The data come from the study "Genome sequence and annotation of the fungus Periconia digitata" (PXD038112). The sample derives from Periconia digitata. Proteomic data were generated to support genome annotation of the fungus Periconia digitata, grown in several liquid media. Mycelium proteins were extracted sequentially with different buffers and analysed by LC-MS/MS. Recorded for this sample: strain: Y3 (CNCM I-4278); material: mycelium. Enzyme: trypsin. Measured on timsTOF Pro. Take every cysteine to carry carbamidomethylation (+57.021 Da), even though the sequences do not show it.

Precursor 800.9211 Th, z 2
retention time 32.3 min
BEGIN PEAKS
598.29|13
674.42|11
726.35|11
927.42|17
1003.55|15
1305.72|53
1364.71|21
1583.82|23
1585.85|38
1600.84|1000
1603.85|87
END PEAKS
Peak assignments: 674.42 (y6), 1003.55 (y9 +QNS), 1364.71 (y12 +DFV), 598.29 (b5), 726.35 (b6 +Q), 927.42 (b8 +NS), 1600.84 (p)
Putative peptide: HVDFVQNSPLFGLK
Match confidence: 90%
Modified residues: none
Molecular formula: C75H113N19O20
Calculated monoisotopic mass: 1599.8409 Da
Bond coverage: 4 of 13
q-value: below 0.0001
Source protein: tRNA-binding domain-containing protein (PDIGIT_LOCUS1919, A0A9W4XHN4)
Position in protein: 200-213
Stretches of unproven order: H1-V2, D3-V5, N7-S8, P9-K14